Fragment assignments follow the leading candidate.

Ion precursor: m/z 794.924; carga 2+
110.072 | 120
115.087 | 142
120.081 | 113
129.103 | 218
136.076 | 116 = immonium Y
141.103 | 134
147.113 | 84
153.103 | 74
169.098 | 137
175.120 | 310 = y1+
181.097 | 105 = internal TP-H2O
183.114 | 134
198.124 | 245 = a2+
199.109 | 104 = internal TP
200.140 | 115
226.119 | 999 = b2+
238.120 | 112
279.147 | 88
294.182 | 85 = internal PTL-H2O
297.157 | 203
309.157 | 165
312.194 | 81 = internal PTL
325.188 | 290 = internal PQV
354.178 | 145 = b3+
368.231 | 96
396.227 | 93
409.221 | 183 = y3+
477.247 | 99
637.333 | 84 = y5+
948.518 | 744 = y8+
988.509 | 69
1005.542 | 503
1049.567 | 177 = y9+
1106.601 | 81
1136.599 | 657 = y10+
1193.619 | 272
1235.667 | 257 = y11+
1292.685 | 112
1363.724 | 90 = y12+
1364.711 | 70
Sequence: [+57.0215]-APQVSTPTLVEYAR
P(correct): 50%
Also possible: none
Precursor neutral mass: 1587.833 Da

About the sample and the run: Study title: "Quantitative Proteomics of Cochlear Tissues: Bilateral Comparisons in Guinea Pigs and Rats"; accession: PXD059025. The study's record names Rattus norvegicus and Cavia porcellus. Digestion was done with trypsin. Instrument and fragmentation method: Q Exactive, HCD.